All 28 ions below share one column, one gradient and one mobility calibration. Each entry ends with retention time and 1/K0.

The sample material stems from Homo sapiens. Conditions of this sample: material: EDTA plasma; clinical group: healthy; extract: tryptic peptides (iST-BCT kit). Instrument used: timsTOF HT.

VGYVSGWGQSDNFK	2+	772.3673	23.7	1.029
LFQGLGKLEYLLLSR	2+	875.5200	32.5	1.207
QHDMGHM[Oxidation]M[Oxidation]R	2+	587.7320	3.7	0.844
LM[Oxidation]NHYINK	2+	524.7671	10.7	0.832
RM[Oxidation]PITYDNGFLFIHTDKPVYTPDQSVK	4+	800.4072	26.9	0.991
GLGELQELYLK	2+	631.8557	29.3	0.949
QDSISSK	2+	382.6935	6.6	0.735
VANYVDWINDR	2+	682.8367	26.6	0.950
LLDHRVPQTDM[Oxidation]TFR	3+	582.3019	17.4	0.830
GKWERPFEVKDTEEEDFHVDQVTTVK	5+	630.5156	22.9	0.925
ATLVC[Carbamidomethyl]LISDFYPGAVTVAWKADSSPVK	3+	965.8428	33.1	1.209
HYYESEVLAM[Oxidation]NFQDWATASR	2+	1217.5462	29.3	1.242
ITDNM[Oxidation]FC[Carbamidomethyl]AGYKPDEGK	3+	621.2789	17.1	0.898
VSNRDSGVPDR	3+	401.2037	8.5	0.730
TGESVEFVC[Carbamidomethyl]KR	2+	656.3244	15.8	0.962
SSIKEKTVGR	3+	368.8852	7.5	0.708
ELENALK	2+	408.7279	15.0	0.767
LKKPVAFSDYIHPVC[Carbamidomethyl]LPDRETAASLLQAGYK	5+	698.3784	28.7	0.948
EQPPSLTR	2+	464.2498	13.9	0.819
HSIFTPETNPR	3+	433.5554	17.0	0.768
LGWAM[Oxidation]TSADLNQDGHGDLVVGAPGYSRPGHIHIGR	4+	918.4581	24.8	1.060
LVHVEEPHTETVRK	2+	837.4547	12.8	1.067
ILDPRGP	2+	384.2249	16.1	0.738
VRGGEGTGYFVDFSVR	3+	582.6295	26.0	0.832
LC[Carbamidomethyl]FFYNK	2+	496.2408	25.0	0.829
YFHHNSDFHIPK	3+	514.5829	16.1	0.822
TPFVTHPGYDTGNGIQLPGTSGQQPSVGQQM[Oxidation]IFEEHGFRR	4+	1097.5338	26.5	1.153
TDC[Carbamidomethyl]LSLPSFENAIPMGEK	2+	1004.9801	31.6	1.153